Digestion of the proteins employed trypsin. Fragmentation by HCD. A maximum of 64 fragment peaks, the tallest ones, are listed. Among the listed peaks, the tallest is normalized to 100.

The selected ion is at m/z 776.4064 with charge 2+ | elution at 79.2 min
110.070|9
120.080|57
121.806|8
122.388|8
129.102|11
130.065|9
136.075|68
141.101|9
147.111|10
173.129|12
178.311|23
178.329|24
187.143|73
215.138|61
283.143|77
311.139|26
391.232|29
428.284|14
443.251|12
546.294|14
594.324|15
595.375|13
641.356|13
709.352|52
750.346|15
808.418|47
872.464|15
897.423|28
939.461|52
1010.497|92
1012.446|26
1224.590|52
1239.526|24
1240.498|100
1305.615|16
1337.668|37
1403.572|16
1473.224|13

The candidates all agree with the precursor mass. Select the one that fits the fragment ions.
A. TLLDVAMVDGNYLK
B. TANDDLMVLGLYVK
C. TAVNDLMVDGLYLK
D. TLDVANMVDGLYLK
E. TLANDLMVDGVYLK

Choice A, TLLDVAMVDGNYLK. Counting the matched b and y ions gives 10 for A, 1 for B, 1 for C, 3 for D and 3 for E.

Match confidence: confident
Ion assignments: 1010.50: y9, 187.14: a2, 136.08: imm. Y, 215.14: b2, 1224.59: y11, 939.46: y8, 709.35: y6, 808.42: y7, 1337.67: y12, 594.32: y5, 443.25: b4, 129.10: y1-H2O, 147.11: y1